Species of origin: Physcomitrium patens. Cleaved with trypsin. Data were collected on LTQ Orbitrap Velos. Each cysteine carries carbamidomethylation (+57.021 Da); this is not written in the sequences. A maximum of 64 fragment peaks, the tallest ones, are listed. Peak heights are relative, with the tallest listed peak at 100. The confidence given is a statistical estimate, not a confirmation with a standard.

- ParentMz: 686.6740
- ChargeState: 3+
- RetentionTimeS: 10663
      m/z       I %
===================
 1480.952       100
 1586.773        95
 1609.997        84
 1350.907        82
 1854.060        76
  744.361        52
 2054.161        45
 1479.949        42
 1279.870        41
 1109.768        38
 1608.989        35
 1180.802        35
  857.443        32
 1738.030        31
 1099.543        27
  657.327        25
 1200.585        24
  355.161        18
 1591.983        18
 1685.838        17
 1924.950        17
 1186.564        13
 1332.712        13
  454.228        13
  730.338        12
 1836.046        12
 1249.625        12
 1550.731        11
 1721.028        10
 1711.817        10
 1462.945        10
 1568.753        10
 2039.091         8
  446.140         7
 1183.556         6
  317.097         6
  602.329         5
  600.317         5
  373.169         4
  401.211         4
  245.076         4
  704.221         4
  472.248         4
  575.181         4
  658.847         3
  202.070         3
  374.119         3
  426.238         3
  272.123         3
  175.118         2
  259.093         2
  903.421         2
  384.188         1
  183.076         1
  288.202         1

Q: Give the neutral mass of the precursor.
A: Neutral mass: 2057.000 Da; formula: (m/z − 1.00728) × 3.

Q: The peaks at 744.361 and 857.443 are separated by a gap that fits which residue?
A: Difference 113.082, in line with leucine or isoleucine (L/I) (residue mass 113.084).

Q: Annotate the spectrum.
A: y1+ at 175.118, b2-H2O+ at 183.076, b3+ at 272.123, b4-H2O+ at 355.161, b4+ at 373.169, y3-NH3+ at 384.188, y3+ at 401.211, b5-H2O+ at 454.228, y7+ at 657.327, y8+ at 744.361, y9+ at 857.443, y12+ at 1099.543, b13-H2O+ at 1183.556, y13+ at 1200.585, b18-H2O+ at 1568.753, y18+ at 1685.838

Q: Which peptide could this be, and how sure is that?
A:
  [Acetyl]-SAATVPSTTTGNALSGGAAPER (0.99)

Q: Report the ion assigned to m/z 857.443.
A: m/z: 857.443 | Ion: y9+ | Description: the last 9 residues (LSGGAAPER), charge 1+

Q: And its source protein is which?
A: SUN domain-containing protein (LOC112284775, A0A2K1KAB2), residues 2 to 23.

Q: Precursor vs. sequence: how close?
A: The calculated m/z equals 686.6748; accordingly, the error equals -1.1 ppm.